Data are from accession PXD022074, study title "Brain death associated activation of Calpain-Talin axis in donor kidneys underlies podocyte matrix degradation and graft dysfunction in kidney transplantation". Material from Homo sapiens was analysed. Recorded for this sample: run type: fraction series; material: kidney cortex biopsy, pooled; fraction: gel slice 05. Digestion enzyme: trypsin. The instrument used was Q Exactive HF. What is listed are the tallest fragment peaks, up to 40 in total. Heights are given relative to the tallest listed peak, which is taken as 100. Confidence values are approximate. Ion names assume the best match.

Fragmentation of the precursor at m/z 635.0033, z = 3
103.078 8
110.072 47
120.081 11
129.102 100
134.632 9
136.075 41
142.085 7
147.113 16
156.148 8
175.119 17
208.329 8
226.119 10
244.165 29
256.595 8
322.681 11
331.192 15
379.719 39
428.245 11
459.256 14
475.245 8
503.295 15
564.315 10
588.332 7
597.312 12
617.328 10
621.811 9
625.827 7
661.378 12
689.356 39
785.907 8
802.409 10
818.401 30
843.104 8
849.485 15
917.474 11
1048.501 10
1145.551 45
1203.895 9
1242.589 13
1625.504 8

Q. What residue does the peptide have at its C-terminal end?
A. R, arginine.

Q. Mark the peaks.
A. 110.072 is Imm-H; 175.119 is y(1)+; 322.681 is b(6)-NH3++; 331.192 is b(6)++; 379.719 is b(7)++; 428.245 is b(8)++; 503.295 is y(5)+; 621.811 is y(12)++; 661.378 is b(6)+; 689.356 is y(7)+; 785.907 is b(15)++; 818.401 is y(8)+; 917.474 is y(9)+; 1048.501 is y(10)+; 1145.551 is y(11)+

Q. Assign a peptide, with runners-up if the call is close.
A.
- HKLANPPPMVEGEGLASR: 0.99

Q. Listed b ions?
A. b6, b7, b8 and b15.

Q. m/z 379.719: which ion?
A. The m/z 379.719 peak is b(7)++, meaning the first 7 residues (HKLANPP), charge 2+.